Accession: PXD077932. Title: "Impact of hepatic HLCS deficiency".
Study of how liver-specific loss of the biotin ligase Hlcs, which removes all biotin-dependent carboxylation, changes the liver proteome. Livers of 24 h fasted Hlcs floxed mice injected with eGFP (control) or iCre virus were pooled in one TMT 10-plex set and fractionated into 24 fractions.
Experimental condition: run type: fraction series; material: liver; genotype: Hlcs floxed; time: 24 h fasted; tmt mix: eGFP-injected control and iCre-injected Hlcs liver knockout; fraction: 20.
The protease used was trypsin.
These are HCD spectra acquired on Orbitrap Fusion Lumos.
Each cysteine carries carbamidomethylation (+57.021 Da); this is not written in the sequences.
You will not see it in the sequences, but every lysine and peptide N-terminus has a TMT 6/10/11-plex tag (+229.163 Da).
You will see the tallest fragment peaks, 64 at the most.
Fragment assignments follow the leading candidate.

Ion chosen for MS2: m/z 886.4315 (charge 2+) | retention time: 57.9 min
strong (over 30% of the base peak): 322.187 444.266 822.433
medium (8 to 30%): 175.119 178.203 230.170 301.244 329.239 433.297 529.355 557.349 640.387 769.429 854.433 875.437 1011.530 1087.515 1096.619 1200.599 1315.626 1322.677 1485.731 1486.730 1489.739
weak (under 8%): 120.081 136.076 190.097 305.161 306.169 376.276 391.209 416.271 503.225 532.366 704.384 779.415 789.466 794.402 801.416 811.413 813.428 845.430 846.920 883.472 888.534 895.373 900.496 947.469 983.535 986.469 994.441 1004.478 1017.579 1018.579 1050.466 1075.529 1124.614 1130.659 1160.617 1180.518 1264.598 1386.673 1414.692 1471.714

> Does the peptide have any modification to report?
Yes. Modification entry: oxidation on M4 and oxidation on M9.

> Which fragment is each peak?
175.119: y1 +R | 322.187: y2 +F | 329.239: b1 +V | 444.266: b2 +D | 557.349: b3 +I | 704.384: b4 +M(+15.99) | 947.469: b6 +EN | 1075.529: b7 +Q | 305.161: y2-NH3 | 875.437: y7-CH4SO | 1004.478: y8-CH4SO | 1050.466: y8-H2O | 1264.598: y10-CH4SO | 640.387: b4-CH4SO | 769.429: b5-CH4SO | 883.472: b6-CH4SO | 1011.530: b7-CH4SO | 1124.614: b8-CH4SO | 1386.673: b10-CH4SO | 301.244: a1 | 416.271: a2 | 529.355: a3 | 854.433: parent-CH4SO(2+) | 503.225: int. NQIM(+15.99) | 120.081: immonium F | 230.170: whole tag

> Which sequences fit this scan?
  VDIM(+15.99)ENQIM(+15.99)DFR (99%)

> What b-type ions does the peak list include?
b1, b2, b3, b4, b6 and b7.

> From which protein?
Glutathione S-transferase Mu 5 (Gstm5, P48774), residues 100 to 111.

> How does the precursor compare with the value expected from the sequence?
Compared with the calculated m/z (886.4315), the error amounts to +0.1 ppm.